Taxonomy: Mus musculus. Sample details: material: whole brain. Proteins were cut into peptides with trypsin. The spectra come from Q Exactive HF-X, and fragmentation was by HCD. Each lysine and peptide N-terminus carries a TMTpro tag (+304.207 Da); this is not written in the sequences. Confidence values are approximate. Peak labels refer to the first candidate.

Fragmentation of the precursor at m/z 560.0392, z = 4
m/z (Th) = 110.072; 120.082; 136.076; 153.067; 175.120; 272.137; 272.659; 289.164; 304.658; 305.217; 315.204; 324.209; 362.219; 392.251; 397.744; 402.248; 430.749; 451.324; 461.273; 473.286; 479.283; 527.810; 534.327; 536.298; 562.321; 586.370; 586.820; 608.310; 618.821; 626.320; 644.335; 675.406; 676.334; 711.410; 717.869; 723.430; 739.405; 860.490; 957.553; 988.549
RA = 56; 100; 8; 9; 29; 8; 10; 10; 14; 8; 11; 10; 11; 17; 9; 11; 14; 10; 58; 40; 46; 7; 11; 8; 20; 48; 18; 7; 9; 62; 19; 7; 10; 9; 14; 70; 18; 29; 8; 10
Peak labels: 175.120 is y1 | 289.164 is y2 | 402.248 is y3 | 473.286 is y4 | 586.370 is y5 | 723.430 is y6 | 362.219 is y6++ | 860.490 is y7 | 430.749 is y7++ | 988.549 is y8 | 618.821 is y10++ | 676.334 is y11++ | 392.251 is b1 | 479.283 is b2 | 626.320 is b3 | 739.405 is b4 | 272.137 is y2-NH3 | 586.820 is y10-CH4SO++ | 644.335 is y11-CH4SO++ | 461.273 is b2-H2O | 562.321 is b3-CH4SO | 608.310 is b3-H2O | 675.406 is b4-CH4SO | 711.410 is a4 | 110.072 is imm H | 120.082 is imm F | 305.217 is cleaved tag
Best candidate: SSM(ox)LFDTM(ox)QHHLALNR
Match probability: 99%
Chemical formula: C89[13C]7H154N26[15N]2O29S2
Calculated mass: 2236.1053 Da
Intensity explained: 85%
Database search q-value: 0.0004
From protein: Microtubule-associated protein 1B (Map1b, P14873)
Species: Mus musculus
Measured neutral mass: 2236.128 Da